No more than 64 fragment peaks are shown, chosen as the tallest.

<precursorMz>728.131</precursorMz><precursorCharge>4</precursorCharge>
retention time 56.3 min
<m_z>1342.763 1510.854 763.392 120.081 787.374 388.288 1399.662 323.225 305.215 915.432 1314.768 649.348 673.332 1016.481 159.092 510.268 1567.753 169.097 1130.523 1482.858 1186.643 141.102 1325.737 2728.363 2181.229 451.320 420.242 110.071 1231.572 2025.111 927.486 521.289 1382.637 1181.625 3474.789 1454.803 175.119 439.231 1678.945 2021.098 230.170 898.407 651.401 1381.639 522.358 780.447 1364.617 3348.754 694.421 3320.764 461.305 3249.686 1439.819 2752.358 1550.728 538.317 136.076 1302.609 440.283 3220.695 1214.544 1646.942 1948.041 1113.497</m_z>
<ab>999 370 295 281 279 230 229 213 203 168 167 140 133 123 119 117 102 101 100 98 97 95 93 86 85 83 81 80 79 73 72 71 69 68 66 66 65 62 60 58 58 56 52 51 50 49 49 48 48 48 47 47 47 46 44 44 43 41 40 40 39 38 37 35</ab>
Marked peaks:
175.119  y1 +R
439.231  y3 +TY
510.268  y4 +A
673.332  y5 +Y
787.374  y6 +N
915.432  y7 +Q
1016.481  y8 +T
1130.523  y9 +N
1231.572  y10 +T
1302.609  y11 +A
1399.662  y12 +P
1567.753  y14 +PA
420.242  b1 +[+304.2071]-N[+0.9840]
521.289  b2 +T
649.348  b3 +Q
763.392  b4 +N
1342.763  b6 +FK[+304.2071]
1439.819  b7 +P
1510.854  b8 +A
1678.945  b10 +PA
898.407  y7-NH3
1113.497  y9-NH3
1214.544  y10-NH3
1381.639  y12-H2O
1382.637  y12-NH3
1550.728  y14-NH3
1325.737  b6-NH3
1314.768  a6
1482.858  a8
141.102  int. PA-CO
169.097  int. PA
694.421  int. NFK[+304.2071]
120.081  immonium F
136.076  immonium Y
305.215  cleaved tag
Matches:
  [+304.2071]-N[+0.9840]TQNFK[+304.2071]PAPATNTQNYATYR (prob. 99%)
Modifications: a TMTpro tag on the N-terminus, deamidation on N1 and a TMTpro tag on K6 | Molecular formula: C116[13C]14H199N31[15N]4O40 | Explained intensity: 70% | Cleavages seen: 17 of 19 | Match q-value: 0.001 | Protein match: Glutamate receptor 3 (Gria3, P19492) | Species: Rattus norvegicus | Order not fixed by the main ion series: F5-K6, T18-Y19

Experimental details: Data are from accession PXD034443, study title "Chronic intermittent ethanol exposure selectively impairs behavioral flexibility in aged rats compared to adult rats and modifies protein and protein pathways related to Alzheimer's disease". The sample was prepared from Rattus norvegicus. Experimental condition: material: hippocampus; time: young adult (8 weeks old at start); tmt mix: ethanol gavage and water gavage rats; fraction: 6. The protease used was trypsin. Acquisition instrument: Q Exactive HF.